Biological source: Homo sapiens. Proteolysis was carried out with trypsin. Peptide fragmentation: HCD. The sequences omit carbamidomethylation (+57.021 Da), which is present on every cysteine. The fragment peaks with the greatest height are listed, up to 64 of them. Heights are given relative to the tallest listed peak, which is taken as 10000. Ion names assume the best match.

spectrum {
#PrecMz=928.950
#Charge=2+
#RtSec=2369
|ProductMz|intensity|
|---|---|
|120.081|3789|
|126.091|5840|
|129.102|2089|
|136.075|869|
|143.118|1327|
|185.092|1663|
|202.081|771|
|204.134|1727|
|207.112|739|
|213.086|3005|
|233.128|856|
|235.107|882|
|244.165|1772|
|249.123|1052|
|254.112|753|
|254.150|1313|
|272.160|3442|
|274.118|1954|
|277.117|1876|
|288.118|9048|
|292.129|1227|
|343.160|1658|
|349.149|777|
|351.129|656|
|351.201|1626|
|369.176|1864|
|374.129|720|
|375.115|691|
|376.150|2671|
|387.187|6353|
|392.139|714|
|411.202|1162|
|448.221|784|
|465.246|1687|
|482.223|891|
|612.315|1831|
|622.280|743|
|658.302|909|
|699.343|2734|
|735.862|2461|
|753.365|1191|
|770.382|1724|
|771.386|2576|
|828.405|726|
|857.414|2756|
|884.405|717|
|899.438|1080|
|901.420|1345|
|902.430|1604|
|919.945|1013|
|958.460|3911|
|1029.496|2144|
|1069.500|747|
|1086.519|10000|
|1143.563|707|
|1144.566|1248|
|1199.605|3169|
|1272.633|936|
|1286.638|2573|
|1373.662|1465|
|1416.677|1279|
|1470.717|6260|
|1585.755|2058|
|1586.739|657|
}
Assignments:
204.134  y2 +GK
351.201  y3 +F
465.246  y4 +N
612.315  y5 +F
699.343  y6 +S
770.382  y7 +A
857.414  y8 +S
958.460  y9 +T
1029.496  y10 +A
1086.519  y11 +G
1199.605  y12 +L
1286.638  y13 +S
1373.662  y14 +S
1470.717  y15 +P
735.862  y15^2
1585.755  y16 +D
272.160  b2 +(ac)-KT
387.187  b3 +D
658.302  b6 +PSS
771.386  b7 +L
828.405  b8 +G
899.438  b9 +A
129.102  y1-H2O
448.221  y4-NH3
254.150  b2-H2O
369.176  b3-H2O
143.118  a1
244.165  a2
919.945  precursor-H2O^2
185.092  internal-PS
207.112  internal-SF-CO
213.086  internal-DP
235.107  internal-SF
349.149  internal-SFN
120.081  Imm-F
Top hit: (ac)-KTDPSSLGATSASFNFGK
ID confidence: 99%
Modifications: acetylation on the N-terminus | Elemental formula: C81H125N21O29 | Protein: Nuclear pore complex protein Nup50 (NUP50, Q9UKX7) | Protein positions: 258-275 | Residues whose order the peaks leave open: K1-T2, G17-K18